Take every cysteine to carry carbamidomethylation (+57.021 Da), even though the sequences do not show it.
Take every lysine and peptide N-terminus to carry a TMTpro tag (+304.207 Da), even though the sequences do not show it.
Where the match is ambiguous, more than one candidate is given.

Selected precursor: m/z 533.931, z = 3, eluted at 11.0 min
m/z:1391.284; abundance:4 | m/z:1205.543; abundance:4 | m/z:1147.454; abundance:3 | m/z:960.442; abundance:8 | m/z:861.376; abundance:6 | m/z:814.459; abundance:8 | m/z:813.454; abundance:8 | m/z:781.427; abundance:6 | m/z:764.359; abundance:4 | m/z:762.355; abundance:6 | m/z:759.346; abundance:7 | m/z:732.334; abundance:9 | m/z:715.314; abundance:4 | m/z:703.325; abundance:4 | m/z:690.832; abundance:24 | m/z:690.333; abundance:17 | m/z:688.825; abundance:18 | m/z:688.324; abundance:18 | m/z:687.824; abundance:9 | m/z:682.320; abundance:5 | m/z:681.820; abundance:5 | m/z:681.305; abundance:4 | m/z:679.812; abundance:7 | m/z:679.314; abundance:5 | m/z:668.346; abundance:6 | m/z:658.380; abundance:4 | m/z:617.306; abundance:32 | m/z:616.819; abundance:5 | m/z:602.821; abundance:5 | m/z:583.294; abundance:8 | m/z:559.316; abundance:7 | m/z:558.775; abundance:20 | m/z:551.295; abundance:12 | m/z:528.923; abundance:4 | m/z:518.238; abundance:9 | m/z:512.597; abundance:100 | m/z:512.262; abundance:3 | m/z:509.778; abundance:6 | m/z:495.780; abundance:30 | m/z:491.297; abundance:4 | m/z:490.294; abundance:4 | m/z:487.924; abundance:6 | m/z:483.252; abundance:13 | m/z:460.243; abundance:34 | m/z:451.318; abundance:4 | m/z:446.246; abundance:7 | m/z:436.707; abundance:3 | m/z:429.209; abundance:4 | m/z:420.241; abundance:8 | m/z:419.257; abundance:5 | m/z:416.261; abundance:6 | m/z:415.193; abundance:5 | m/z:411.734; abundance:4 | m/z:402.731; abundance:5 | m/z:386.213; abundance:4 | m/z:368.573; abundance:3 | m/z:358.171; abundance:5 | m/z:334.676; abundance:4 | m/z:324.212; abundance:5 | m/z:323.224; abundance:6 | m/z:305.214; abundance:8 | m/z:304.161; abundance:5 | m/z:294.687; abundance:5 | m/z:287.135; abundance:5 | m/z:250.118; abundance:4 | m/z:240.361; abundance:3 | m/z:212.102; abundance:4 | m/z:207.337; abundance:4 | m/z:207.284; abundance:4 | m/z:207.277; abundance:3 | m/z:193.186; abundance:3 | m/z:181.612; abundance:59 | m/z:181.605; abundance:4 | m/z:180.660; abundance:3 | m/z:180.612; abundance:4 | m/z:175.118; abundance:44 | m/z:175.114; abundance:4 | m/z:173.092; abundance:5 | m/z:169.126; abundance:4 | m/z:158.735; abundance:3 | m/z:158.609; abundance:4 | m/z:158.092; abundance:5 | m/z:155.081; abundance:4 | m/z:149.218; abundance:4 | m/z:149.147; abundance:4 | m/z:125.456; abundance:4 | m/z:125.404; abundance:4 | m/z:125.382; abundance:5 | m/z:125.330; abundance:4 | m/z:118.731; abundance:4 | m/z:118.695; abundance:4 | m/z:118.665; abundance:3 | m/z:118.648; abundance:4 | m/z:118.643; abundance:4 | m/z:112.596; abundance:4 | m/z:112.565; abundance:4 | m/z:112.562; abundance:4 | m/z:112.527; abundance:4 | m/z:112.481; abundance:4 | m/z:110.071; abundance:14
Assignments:
- 158.09: y1-NH3
- 175.12: y1
- 287.14: y2-NH3
- 304.16: y2
- 305.21: whole tag
- 402.73: b4++
- 420.24: b1
- 460.24: b5++
- 509.78: b6++
- 512.60: p-CH4SO+++
- 518.24: y4-CH4SO
- 559.32: b2-NH3
- 583.29: b7++
- 617.31: y5-CH4SO
- 658.38: b3-NH3
- 681.31: y5
- 732.33: y6-CH4SO
- 861.38: y7-CH4SO
- 960.44: y8-CH4SO
Possible identities:
* DRVEDVM(+15.99)MER, probability 90%
* DRVEDVMM(+15.99)ER, probability 5%
Explained intensity: 36%; Bonds covered: 7 of 9; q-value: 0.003; Species: Homo sapiens

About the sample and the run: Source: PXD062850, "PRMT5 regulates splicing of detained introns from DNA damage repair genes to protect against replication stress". Species of origin: Homo sapiens. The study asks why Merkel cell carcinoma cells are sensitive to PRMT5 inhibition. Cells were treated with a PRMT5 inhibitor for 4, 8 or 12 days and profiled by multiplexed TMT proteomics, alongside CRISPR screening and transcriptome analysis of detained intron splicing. Sample details: material: Merkel cell carcinoma cells. The peptides come from proteins digested with trypsin. The mass spectrometer used was Orbitrap Eclipse, with HCD as the fragmentation method.